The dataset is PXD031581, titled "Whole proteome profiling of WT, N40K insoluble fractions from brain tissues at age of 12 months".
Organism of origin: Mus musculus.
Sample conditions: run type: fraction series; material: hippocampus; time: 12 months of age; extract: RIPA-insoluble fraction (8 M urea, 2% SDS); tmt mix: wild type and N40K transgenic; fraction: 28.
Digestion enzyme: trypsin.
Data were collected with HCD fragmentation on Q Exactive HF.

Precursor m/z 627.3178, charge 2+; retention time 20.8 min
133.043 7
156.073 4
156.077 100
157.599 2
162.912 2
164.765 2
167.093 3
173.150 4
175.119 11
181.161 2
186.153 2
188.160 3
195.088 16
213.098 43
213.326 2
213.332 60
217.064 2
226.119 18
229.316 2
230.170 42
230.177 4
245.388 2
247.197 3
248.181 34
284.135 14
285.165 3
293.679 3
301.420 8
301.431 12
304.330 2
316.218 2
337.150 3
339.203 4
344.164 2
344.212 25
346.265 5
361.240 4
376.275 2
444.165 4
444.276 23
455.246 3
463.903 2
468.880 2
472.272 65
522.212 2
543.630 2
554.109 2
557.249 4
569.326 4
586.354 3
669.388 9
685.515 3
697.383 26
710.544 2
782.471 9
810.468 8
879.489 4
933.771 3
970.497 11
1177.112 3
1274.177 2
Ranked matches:
1) (tmt)-NQPQLC(cam)AGH	99%
Formula: C49[13C]4H85N16[15N]O16S; Calculated monoisotopic mass: 1252.6185 Da; Neutral mass: 1252.621 Da; Order taken from the database: none
Peak annotations:
m/z 133.04: Imm-C(cam)
m/z 156.08: y1
m/z 195.09: y2-H2O
m/z 213.10: y2
m/z 226.12: int. QP
m/z 230.17: intact tag
m/z 284.14: y3
m/z 316.22: a1
m/z 339.20: int. PQL
m/z 344.21: b1
m/z 444.17: y4
m/z 444.28: a2
m/z 455.25: b2-NH3
m/z 472.27: b2
m/z 557.25: y5
m/z 569.33: b3
m/z 669.39: a4
m/z 697.38: b4
m/z 782.47: a5
m/z 810.47: b5
m/z 970.50: b6